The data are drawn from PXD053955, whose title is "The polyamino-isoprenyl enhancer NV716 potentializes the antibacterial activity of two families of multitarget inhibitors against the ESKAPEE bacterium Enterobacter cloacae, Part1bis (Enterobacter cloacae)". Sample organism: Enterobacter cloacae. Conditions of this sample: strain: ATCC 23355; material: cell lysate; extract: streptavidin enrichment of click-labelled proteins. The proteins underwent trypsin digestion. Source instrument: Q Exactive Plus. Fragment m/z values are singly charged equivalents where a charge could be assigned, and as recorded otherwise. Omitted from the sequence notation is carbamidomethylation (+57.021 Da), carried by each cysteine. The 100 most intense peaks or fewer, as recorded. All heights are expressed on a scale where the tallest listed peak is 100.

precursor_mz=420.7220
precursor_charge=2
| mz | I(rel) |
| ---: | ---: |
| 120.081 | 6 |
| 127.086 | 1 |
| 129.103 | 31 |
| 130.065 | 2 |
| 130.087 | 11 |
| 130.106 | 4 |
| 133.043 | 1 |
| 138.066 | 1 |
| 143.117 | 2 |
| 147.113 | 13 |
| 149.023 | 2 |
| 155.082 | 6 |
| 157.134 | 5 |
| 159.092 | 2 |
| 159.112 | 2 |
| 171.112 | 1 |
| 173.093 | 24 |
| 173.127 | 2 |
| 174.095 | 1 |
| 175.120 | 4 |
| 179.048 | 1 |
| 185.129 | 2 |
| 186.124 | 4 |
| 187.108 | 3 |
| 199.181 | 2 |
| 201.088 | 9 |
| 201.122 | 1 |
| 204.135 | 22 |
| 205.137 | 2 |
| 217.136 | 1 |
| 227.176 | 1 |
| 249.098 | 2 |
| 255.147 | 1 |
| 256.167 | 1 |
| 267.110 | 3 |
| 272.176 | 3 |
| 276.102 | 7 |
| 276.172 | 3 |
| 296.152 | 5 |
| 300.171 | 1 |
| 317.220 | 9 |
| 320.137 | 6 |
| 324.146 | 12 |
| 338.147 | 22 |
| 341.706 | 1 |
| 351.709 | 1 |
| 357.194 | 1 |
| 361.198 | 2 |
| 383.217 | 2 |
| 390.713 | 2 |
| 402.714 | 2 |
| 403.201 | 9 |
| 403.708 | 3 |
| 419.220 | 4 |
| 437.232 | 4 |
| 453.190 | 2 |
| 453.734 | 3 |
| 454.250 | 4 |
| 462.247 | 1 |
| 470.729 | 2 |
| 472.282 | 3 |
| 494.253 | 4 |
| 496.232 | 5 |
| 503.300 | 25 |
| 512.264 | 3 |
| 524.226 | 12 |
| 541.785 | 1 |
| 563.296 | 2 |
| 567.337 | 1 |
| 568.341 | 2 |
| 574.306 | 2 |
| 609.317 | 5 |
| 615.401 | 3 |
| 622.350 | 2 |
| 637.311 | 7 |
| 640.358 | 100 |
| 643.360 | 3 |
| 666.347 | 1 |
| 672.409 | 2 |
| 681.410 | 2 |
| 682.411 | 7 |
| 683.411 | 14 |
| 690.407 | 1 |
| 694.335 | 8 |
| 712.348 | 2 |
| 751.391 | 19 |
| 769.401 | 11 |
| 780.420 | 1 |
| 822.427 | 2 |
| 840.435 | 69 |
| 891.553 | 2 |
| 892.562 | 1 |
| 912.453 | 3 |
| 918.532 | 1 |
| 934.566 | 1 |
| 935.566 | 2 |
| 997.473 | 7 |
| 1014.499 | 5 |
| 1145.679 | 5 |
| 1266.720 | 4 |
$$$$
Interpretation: AEHWLGK
Assignment confidence: 0.99
Modifications: none; Calculated mass: 839.4290 Da; Bond coverage: 6 of 6; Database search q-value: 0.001; Protein match: Succinate--CoA ligase [ADP-forming] subunit beta (sucC, A0A144D5Q5); Observed mass: 839.429 Da; Order not fixed by the main ion series: none
What each peak is: y1 +K 147.11, y2 +G 204.14, y3 +L 317.22, y4 +W 503.30, y5 +H 640.36, y6 +E 769.40, b2 +AE 201.09, b3 +H 338.15, b4 +W 524.23, b5 +L 637.31, b6 +G 694.34, y1-18 129.10, y1-17 130.09, y2-18 186.12, y2-17 187.11, y6-18 751.39, b3-18 320.14, a2 173.09, a4 496.23, a5 609.32, p 840.44, internal LG-28 143.12, internal LG 171.11, internal EH-18 249.10, internal EH 267.11, internal WL-28 272.18, internal HW-28 296.15, internal WL 300.17, internal HW 324.15, internal WLG 357.19, internal HWL 437.23, internal EHW 453.19, internal HWLG 494.25, immonium W 159.09, y1-18 M+1 130.11, a2 M+1 174.10, y2 M+1 205.14